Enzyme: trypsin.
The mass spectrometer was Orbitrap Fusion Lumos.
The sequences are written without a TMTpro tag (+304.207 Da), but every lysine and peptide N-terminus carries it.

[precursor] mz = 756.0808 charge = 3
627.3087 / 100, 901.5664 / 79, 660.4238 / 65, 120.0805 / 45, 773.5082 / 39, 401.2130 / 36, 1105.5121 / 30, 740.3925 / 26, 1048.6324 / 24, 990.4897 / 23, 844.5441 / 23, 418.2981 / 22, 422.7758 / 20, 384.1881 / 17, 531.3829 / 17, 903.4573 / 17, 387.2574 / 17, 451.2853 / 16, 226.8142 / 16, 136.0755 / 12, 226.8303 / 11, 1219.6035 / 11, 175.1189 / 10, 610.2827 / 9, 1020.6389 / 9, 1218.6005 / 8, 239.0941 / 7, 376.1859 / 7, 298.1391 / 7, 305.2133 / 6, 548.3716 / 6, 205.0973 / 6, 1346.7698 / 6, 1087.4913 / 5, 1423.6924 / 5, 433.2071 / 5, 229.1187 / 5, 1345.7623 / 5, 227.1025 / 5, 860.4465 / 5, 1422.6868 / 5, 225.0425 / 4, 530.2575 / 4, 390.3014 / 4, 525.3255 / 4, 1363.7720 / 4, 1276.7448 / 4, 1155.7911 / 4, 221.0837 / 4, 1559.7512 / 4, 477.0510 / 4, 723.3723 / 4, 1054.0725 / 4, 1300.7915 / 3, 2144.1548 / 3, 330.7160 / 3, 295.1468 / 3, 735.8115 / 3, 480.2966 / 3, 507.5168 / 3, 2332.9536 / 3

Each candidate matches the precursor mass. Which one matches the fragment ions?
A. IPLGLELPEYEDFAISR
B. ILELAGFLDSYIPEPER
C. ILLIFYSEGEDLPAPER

Option B. Matched b and y ions per candidate: 2 for A, 19 for B and 4 for C.

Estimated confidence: 0.99
Fragment assignments: y1+ at 175.1189; y3+ at 401.2130; y4+ at 530.2575; y5+ at 627.3087; y6+ at 740.3925; y7+ at 903.4573; y8+ at 990.4897; y9+ at 1105.5121; y10+ at 1218.6005; y12+ at 1422.6868; b1+ at 418.2981; b2+ at 531.3829; b3+ at 660.4238; b4+ at 773.5082; b5+ at 844.5441; b6+ at 901.5664; b7+ at 1048.6324; b9+ at 1276.7448; b10+ at 1363.7720; y3-NH3+ at 384.1881; y5-NH3+ at 610.2827; y6-NH3+ at 723.3723; b10-H2O+ at 1345.7623; a1+ at 390.3014; a7+ at 1020.6389; int. GF at 205.0973; int. PE at 227.1025; int. LD at 229.1187; int. FLD at 376.1859; int. GFLD at 433.2071; imm. F at 120.0805; imm. Y at 136.0755; whole tag at 305.2133; y10+ 13C at 1219.6035; b10-H2O+ 13C at 1346.7698; y12+ 13C at 1423.6924